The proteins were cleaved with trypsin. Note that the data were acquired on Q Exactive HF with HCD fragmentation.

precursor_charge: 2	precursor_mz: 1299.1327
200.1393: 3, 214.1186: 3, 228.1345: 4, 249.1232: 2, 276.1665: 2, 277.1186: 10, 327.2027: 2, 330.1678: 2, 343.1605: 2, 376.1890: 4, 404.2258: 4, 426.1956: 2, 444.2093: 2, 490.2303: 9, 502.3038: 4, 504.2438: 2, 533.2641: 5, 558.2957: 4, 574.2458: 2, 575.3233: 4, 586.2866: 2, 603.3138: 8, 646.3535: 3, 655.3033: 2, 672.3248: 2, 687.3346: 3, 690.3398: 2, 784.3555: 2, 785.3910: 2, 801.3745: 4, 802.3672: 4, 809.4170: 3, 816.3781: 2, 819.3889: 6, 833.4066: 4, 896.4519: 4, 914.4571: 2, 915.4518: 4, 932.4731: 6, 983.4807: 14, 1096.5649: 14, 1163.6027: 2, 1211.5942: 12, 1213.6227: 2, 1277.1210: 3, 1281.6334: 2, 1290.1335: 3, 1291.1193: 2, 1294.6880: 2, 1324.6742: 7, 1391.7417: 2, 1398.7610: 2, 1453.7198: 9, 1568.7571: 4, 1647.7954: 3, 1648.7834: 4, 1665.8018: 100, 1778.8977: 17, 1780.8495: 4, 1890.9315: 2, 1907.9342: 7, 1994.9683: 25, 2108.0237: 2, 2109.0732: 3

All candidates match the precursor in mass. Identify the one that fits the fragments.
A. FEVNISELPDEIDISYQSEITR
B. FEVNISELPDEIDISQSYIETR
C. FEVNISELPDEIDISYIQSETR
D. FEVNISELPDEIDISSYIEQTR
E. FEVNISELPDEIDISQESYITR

Option D. The b and y ions that match come to 21 for A, 21 for B, 21 for C, 25 for D and 21 for E.

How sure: confident, 99%
Interpreted peaks:
internal NI-CO	200.1393
internal VN	214.1186
internal NI	228.1345
a2	249.1232
y2	276.1665
b2	277.1186
internal VNI	327.2027
internal ISE	330.1678
internal EVN	343.1605
b3	376.1890
y3	404.2258
internal NISE	444.2093
b4	490.2303
y4	533.2641
a5	575.3233
b5-NH3	586.2866
b5	603.3138
y5	646.3535
b6	690.3398
b7-H2O	801.3745
b7-NH3	802.3672
y6	809.4170
b7	819.3889
y14^2	833.4066
y7	896.4519
b8-H2O	914.4571
b8-NH3	915.4518
b8	932.4731
y8	983.4807
y9	1096.5649
y10	1211.5942
prec-H2O^2	1290.1335
y11	1324.6742
y12	1453.7198
y13	1568.7571
y14-H2O	1647.7954
y14-NH3	1648.7834
y14	1665.8018
y15	1778.8977
y16	1907.9342
y17	1994.9683
y18	2108.0237